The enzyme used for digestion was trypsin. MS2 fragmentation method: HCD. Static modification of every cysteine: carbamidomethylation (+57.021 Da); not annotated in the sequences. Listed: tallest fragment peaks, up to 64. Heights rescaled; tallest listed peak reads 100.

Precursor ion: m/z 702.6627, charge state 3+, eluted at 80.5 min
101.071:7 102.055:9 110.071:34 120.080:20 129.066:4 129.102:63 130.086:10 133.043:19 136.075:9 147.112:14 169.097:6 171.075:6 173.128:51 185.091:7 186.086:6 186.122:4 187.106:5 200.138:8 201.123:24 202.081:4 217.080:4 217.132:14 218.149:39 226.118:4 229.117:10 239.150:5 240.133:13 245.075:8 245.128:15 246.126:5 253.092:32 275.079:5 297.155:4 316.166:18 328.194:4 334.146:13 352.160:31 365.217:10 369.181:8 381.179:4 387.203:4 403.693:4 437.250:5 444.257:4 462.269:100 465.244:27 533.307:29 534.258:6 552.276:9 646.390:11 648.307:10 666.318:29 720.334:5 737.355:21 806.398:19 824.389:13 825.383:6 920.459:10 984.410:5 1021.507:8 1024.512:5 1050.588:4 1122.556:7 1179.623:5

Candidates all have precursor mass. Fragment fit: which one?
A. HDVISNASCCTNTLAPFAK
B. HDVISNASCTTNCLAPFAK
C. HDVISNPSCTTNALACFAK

Best fit: B
Matched ions (b and y): 16 for A, 18 for B and 8 for C.

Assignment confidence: 99%
Fragment assignments:
147.112 → y(1)+
218.149 → y(2)+
365.217 → y(3)+
462.269 → y(4)+
533.307 → y(5)+
646.390 → y(6)+
920.459 → y(8)+
1021.507 → y(9)+
1122.556 → y(10)+
253.092 → b(2)+
352.160 → b(3)+
465.244 → b(4)+
552.276 → b(5)+
666.318 → b(6)+
737.355 → b(7)+
369.181 → b(7)++
824.389 → b(8)+
984.410 → b(9)+
129.102 → y(1)-H2O+
130.086 → y(1)-NH3+
200.138 → y(2)-H2O+
201.123 → y(2)-NH3+
444.257 → y(4)-H2O+
334.146 → b(3)-H2O+
648.307 → b(6)-H2O+
720.334 → b(7)-NH3+
403.693 → b(8)-H2O++
437.250 → a(4)+
169.097 → internal AP
186.086 → internal NA
202.081 → internal SN
217.132 → internal PF-CO
245.128 → internal PF
275.079 → internal NC
316.166 → internal APF
387.203 → internal APFA
110.071 → H immonium
120.080 → F immonium
133.043 → C(cam) immonium